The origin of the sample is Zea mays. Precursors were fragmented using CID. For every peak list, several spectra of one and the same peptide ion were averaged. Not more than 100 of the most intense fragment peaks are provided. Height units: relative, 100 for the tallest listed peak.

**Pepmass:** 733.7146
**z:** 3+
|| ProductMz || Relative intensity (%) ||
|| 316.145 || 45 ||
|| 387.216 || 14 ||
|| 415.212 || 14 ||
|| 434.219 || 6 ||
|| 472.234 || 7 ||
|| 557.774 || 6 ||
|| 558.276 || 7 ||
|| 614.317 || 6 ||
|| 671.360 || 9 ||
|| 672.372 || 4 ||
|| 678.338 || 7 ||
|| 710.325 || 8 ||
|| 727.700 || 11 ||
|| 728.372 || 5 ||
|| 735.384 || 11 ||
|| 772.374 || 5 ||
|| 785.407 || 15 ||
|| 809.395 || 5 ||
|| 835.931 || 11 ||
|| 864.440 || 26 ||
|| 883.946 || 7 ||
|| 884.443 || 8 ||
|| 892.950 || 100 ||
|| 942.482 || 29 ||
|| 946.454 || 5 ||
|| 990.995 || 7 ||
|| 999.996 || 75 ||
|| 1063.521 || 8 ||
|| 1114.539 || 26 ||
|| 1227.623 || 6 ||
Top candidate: SIDVGGTTLQLPAHVFETGEK - confident, 99%
PTMs: none
Chemical formula: C97H155N25O33
Monoisotopic mass: 2198.1219 Da
Bonds covered: 13 of 20
Ions assigned:
316.15 b_3
387.22 a_4
415.21 b_4
434.22 y_4
472.23 b_5
557.77 y_10++
558.28 y_10++ iso1
614.32 y_11++
678.34 y_12++
710.33 y_6
727.70 p-H2O+++
785.41 y_14++
809.40 y_7
835.93 y_15++
864.44 y_16++
883.95 y_17-H2O++
884.44 y_17-NH3++
892.95 y_17++
942.48 y_18++
946.45 y_8
991.00 y_19-H2O++
1000.00 y_19++
1114.54 y_10
1227.62 y_11